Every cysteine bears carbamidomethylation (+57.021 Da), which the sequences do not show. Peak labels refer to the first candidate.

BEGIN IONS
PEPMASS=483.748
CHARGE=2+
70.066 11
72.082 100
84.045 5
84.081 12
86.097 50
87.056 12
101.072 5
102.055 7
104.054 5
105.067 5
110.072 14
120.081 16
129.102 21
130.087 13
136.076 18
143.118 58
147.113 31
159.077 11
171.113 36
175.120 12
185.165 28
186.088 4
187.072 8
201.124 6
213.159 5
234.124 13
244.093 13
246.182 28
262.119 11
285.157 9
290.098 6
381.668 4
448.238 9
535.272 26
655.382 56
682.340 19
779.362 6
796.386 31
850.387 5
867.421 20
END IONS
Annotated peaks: 147.11 [y(1)] | 246.18 [y(2)] | 448.24 [y(4)] | 535.27 [y(5)] | 682.34 [y(6)] | 796.39 [y(7)] | 867.42 [y(8)] | 171.11 [b(2)] | 285.16 [b(3)] | 129.10 [y(1)-H2O] | 130.09 [y(1)-NH3] | 779.36 [y(7)-NH3] | 850.39 [y(8)-NH3] | 143.12 [a(2)] | 186.09 [internal AN] | 234.12 [internal NF-CO] | 262.12 [internal NF] | 290.10 [internal SSD] | 72.08 [Imm-V] | 84.08 [Imm-K-NH3] | 87.06 [Imm-N] | 120.08 [Imm-F]
Peptide candidates:
1. VANFSSDVK: confident, 99%
Mods: none; Chemical formula: C42H67N11O15; Calculated monoisotopic mass: 965.4818 Da; Share of listed intensity explained: 65%; Backbone bonds with an ion: 7 of 8; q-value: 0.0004; Measured neutral mass: 965.481 Da

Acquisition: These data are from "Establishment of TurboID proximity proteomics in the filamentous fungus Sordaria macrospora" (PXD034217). The sample under study is from Sordaria macrospora. Mycelium ground in liquid nitrogen, lysed, SDS-denatured; biotinylated proteins enriched on Strep-Tactin Sepharose, short SDS-PAGE, in-gel trypsin digest, C18 StageTips; nanoLC C18 50 cm, Q Exactive HF, HCD, label-free quantification (MaxQuant). Sample conditions: material: mycelium; medium: Sordaria Westergaard's medium with 50 nM biotin and 40 mg/L arginine; time: 4 days growth; treatment: biotin boost 10 µM, 30 min; extract: biotin affinity purification (Strep-Tactin). The peptides come from proteins digested with trypsin. Acquisition instrument: Q Exactive HF. The software merged each recognised isotope cluster into one peak at charge 1.